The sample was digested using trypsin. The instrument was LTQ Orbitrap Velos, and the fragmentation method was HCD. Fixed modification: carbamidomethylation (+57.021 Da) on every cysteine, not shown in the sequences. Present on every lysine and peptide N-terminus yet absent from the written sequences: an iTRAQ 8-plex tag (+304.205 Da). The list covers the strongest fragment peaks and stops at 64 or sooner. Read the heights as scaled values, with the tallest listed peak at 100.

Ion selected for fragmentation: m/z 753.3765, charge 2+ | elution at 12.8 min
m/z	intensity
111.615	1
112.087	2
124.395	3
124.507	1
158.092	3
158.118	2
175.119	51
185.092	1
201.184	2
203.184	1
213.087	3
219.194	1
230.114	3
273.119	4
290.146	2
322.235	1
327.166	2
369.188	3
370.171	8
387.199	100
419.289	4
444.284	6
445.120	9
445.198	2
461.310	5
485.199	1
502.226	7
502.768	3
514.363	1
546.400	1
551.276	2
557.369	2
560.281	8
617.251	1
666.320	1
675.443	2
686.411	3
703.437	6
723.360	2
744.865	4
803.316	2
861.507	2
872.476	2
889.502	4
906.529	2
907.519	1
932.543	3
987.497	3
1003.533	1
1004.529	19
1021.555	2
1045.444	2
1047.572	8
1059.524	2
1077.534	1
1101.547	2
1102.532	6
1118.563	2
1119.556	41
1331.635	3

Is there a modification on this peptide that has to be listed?
No reportable modification.

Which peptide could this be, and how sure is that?
1. RLEGEDDPDR [0.99]

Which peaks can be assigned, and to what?
112.087: immonium R-NH3; 158.092: y1-NH3; 175.119: y1; 185.092: DP-CO internal; 213.087: DP internal; 273.119: y2-NH3; 290.146: y2; 369.188: y3-H2O; 370.171: y3-NH3; 387.199: y3; 461.310: b1; 485.199: y4-NH3; 502.226: y4; 502.768: b6++; 546.400: a2; 551.276: b7-H2O++; 557.369: b2-NH3; 560.281: b7++; 617.251: y5; 666.320: b9++; 675.443: a3; 686.411: b3-NH3; 703.437: b3; 744.865: p-NH3++; 803.316: y7; 861.507: a5; 872.476: b5-NH3; 889.502: b5; 987.497: b6-NH3; 1004.529: b6; 1045.444: y9; 1101.547: b7-H2O; 1102.532: b7-NH3; 1119.556: b7; 1331.635: b9